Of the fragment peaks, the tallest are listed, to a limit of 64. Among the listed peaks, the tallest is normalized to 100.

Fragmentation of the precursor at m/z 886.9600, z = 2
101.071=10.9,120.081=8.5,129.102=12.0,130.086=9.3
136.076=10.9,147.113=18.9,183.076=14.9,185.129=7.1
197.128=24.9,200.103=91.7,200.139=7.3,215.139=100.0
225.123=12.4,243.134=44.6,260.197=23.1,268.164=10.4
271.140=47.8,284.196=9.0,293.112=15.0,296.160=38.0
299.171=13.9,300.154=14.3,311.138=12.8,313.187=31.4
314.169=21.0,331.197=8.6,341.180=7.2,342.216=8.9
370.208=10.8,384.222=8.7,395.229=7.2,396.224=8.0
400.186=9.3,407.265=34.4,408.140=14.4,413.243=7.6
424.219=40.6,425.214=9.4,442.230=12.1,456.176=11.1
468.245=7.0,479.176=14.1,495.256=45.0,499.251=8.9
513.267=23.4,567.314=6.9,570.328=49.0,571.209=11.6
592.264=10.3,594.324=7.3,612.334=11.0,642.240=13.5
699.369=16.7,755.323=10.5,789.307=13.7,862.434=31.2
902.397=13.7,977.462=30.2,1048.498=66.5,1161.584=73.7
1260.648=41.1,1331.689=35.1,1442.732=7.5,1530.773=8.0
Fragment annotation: 101.071 [Q immonium]; 120.081 [F immonium]; 129.102 [y1-18]; 130.086 [y1-17]; 136.076 [Y immonium]; 147.113 [y1]; 185.129 [int. IA]; 200.103 [int. AQ]; 215.139 [a2]; 225.123 [b2-18]; 243.134 [b2]; 260.197 [y2]; 271.140 [int. AQA]; 284.196 [int. AVL]; 293.112 [int. YE]; 296.160 [b3-18]; 299.171 [int. QAV]; 300.154 [int. LAD]; 311.138 [int. YF]; 313.187 [int. IAQ]; 314.169 [b3]; 370.208 [int. AQAV]; 384.222 [int. IAQA]; 407.265 [y3]; 408.140 [int. DYE]; 424.219 [b4-18]; 442.230 [b4]; 456.176 [int. YEY]; 479.176 [int. ADYE]; 495.256 [b5-18]; 513.267 [b5]; 570.328 [y4]; 594.324 [b6-18]; 612.334 [b6]; 699.369 [y5]; 862.434 [y6]; 977.462 [y7]; 1048.498 [y8]; 1161.584 [y9]; 1260.648 [y10]; 1331.689 [y11]; 1442.732 [y12-17]; 1530.773 [y13]
Hits:
* EIAQAVLADYEYFLK, probability 0.99
Modified residues: none; Elemental formula: C84H125N17O25; Calculated mass: 1771.9033 Da; Mass error: +1.2 ppm; Backbone bonds with an ion: 13 of 14; Precursor neutral mass: 1771.905 Da; Residues the ladder does not order: E1-I2

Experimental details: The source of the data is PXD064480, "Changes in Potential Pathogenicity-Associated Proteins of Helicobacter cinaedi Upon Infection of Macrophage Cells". Species sampled: Helicobacter cinaedi CCUG 18818 = ATCC BAA-847. Conditions of this sample: strain: ATCC BAA-847. Peptides were generated by digestion with trypsin. Analysis was carried out on Q Exactive HF.